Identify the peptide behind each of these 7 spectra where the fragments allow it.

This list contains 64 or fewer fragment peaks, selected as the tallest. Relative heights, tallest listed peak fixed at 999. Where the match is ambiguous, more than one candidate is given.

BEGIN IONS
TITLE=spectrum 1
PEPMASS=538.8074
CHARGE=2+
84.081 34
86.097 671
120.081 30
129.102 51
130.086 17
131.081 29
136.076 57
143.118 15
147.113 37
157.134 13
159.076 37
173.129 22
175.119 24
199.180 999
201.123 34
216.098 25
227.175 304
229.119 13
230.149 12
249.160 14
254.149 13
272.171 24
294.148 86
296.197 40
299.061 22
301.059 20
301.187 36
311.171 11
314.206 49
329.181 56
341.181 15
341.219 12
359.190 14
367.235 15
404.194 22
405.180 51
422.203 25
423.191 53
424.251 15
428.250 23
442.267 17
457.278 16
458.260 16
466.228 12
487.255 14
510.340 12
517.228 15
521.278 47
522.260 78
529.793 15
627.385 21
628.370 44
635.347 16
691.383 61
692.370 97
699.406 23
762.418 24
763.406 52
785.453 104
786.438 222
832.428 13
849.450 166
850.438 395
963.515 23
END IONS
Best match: LISAGIVQ[Deamidated]M[Oxidation]K (confidence 85%)
Chemical formula: C47H85N11O15S | Error: +5.1 ppm
Marked peaks: 199.180 (a2+), 86.097 (imm(L/I)), 850.438 (y8+), 227.175 (b2+), 786.438 (y8-CH4SO+), 692.370 (y6+), 294.148 (y2+), 522.260 (y4+), 329.181 (int. ISAG), 423.191 (y3+), 763.406 (y7+), 405.180 (y3-H2O+), 129.102 (y1-H2O+), 314.206 (b3+), 628.370 (y6-CH4SO+), 296.197 (b3-H2O+), 159.076 (int. SA), 147.113 (y1+), 84.081 (imm(K-NH3)), 201.123 (int. IS), 131.081 (int. SA-CO), 216.098 (int. SAG), 699.406 (y7-CH4SO+), 963.515 (y9+), 173.129 (int. IS-CO), 130.086 (y1-NH3+), 442.267 (b5+), 458.260 (y4-CH4SO+), 635.347 (y5+), 424.251 (b5-H2O+), 367.235 (b4-H2O+), 529.793 (p-H2O++), 359.190 (y3-CH4SO+), 229.119 (int. VQ[Deamidated]), 832.428 (y8-H2O+), 341.219 (int. AGIV), 230.149 (y2-CH4SO+)

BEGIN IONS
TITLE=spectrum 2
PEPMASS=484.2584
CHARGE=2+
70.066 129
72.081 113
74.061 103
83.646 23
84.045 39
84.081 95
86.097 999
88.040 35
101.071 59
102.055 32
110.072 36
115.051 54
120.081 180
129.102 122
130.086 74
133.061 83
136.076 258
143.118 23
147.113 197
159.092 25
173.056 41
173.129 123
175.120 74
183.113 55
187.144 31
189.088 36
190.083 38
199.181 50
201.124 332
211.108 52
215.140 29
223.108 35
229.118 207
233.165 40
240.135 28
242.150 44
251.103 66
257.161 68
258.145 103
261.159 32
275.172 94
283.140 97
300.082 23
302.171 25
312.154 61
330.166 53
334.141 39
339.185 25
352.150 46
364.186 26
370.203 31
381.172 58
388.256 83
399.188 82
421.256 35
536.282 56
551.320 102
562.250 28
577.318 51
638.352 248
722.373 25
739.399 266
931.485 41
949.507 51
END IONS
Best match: [Formyl]-SITSYLQK (confidence 65%) / S[Formyl]ITSYLQK (confidence 20%)
Marked peaks (best match): 86.097 (imm(L/I)), 201.124 (a2+), 739.399 (y6+), 136.076 (imm(Y)), 638.352 (y5+), 229.118 (b2+), 147.113 (y1+), 129.102 (y1-H2O+), 258.145 (y2-NH3+), 74.061 (imm(T)), 551.320 (y4+), 84.081 (imm(K-NH3)), 275.172 (y2+), 388.256 (y3+), 399.188 (b4-H2O+), 130.086 (y1-NH3+), 257.161 (y2-H2O+), 251.103 (int. SY), 312.154 (b3-H2O+), 101.071 (imm(Q)), 330.166 (b3+), 211.108 (b2-H2O+), 352.150 (int. TSY), 242.150 (int. LQ), 84.045 (imm(Q-NH3)), 334.141 (int. TSY-H2O), 189.088 (int. TS), 223.108 (int. SY-CO), 88.040 (a1+), 370.203 (y6++), 187.144 (int. IT-CO), 215.140 (int. IT), 562.250 (b5-H2O+), 364.186 (int. SYL), 722.373 (y6-NH3+), 302.171 (a3+)

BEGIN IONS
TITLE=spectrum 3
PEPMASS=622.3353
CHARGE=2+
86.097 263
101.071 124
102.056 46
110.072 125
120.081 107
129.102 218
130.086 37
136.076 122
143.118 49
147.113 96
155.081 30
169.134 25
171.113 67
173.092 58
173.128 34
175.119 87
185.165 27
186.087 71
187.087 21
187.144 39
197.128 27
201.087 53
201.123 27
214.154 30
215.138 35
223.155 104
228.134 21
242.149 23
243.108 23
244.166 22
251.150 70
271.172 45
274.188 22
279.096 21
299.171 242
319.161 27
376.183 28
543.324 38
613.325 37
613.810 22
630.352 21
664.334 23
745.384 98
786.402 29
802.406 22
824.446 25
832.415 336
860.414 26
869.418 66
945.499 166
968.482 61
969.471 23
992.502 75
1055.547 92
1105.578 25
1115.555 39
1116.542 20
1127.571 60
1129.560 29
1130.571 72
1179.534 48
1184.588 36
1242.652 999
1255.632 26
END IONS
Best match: IGQISS[Formyl]SPLSAR (confidence 85%)
Chemical formula: C52H90N16O19 | Error: -0.6 ppm
Marked peaks: 832.415 (y8+), 86.097 (imm(L/I)), 299.171 (b3+), 945.499 (y9+), 101.071 (imm(Q)), 745.384 (y7+), 1055.547 (y10-H2O+), 175.119 (y1+), 1130.571 (y11+), 171.113 (b2+), 143.118 (a2+), 543.324 (y5+), 613.325 (p-H2O++), 630.352 (y6+)

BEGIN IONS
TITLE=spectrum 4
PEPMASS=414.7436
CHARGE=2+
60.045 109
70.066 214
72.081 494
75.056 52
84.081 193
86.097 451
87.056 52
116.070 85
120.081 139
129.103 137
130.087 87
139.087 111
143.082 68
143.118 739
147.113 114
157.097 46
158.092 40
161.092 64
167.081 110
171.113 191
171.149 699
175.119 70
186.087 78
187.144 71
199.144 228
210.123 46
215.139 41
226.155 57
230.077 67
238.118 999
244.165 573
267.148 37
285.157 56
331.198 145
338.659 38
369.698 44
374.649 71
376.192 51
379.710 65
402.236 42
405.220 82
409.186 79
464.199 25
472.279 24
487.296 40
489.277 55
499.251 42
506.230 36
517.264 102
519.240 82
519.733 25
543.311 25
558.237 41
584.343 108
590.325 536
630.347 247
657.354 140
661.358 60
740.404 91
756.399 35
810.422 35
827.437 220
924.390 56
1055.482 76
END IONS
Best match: VVIS[Formyl]APSK (confidence 65%) / VVIS[Formyl]ASPK (confidence 10%)
Marked peaks (best match): 171.149 (a2+), 72.081 (imm(V)), 86.097 (imm(L/I)), 630.347 (y6+), 199.144 (b2+), 70.066 (imm(P)), 84.081 (imm(K-NH3)), 331.198 (y3+), 129.103 (y1-H2O+), 147.113 (y1+), 60.045 (imm(S)), 517.264 (y5+), 130.087 (y1-NH3+), 402.236 (y4+), 499.251 (y5-H2O+)

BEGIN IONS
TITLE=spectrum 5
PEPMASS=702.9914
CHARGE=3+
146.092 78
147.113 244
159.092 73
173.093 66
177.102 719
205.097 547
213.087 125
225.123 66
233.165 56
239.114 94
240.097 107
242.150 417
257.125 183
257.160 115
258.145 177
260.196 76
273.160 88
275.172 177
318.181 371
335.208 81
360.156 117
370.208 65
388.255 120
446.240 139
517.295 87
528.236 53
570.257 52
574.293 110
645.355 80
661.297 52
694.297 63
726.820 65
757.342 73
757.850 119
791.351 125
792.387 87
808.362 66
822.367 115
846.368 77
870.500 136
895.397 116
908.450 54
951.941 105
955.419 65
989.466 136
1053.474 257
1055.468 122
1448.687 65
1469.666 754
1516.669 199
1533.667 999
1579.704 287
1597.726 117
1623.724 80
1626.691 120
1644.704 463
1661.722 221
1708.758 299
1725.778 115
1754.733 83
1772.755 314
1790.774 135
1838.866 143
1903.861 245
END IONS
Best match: GFLQQPDFVNMM[Oxidation]QEIQK + a potassium ion in place of a proton (+37.956 Da) (site open) (confidence 80%) / GFLQQPDFVNM[Oxidation]MQEIQK with a potassium ion in place of a proton (+37.956 Da); the site is not settled (confidence 10%)
Marked peaks (best match): 1533.667 (y12+), 177.102 (a2+), 205.097 (b2+), 1644.704 (y13-NH3+), 242.150 (int. LQ), 318.181 (b3+), 1772.755 (y14-NH3+), 147.113 (y1+), 1661.722 (y13+), 257.125 (int. QQ), 275.172 (y2+), 258.145 (y2-NH3+), 446.240 (b4+), 388.255 (y3+), 895.397 (y14++), 822.367 (y13-H2O++), 257.160 (y2-H2O+), 574.293 (b5+), 951.941 (y15++), 517.295 (y4+), 792.387 (y6+), 645.355 (y5+), 370.208 (int. LQQ)

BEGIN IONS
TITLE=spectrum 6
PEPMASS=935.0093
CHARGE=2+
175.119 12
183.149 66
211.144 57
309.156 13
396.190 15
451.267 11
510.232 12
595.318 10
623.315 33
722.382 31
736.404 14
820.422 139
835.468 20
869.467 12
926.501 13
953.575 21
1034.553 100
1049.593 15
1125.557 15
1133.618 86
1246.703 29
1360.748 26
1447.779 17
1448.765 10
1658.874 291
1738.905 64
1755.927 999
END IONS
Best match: IPPNSNLVTIPEE[Methyl]IYR (confidence 45%) / IPPNSNLVTIPE[Methyl]EIYR (confidence 45%)
Marked peaks (best match): 1755.927 (y15+), 1658.874 (y14+), 820.422 (y6+), 1034.553 (y8+), 1133.618 (y9+), 183.149 (a2+), 1738.905 (y15-NH3+), 211.144 (b2+), 623.315 (b6+), 1246.703 (y10+), 1360.748 (y11+), 835.468 (b8+), 1447.779 (y12+), 1049.593 (b10+), 396.190 (int. PPNS), 736.404 (b7+), 309.156 (int. PPN), 926.501 (p-NH3++), 510.232 (int. PPNSN), 175.119 (y1+), 869.467 (y15-H2O++), 451.267 (y3+), 595.318 (a6+)

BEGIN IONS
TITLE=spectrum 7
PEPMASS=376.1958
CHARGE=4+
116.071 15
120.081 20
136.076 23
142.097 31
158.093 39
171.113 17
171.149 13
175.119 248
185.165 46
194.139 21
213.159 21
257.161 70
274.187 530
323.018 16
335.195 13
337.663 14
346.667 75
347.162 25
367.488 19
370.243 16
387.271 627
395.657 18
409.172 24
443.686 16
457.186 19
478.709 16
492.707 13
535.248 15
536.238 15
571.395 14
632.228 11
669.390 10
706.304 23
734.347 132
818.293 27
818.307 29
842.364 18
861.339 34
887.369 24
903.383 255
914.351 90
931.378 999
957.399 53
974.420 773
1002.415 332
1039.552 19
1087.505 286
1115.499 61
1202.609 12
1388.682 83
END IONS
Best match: SEWYSHPNLLVR selected as M+1 (confidence 85%)
Chemical formula: C69H101N19O19
Marked peaks: 387.271 (y3+), 274.187 (y2+), 175.119 (y1+), 257.161 (y2-NH3+), 158.093 (y1-NH3+), 887.369 (b7+), 136.076 (imm(Y)), 194.139 (y3++), 395.657 (b6++), 370.243 (y3-NH3+)

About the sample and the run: Source species: Arabidopsis thaliana. Proteolysis was carried out with trypsin. Recorded on Q Exactive HF. Where isotope peaks gave a fragment's charge, it was converted to its singly charged m/z.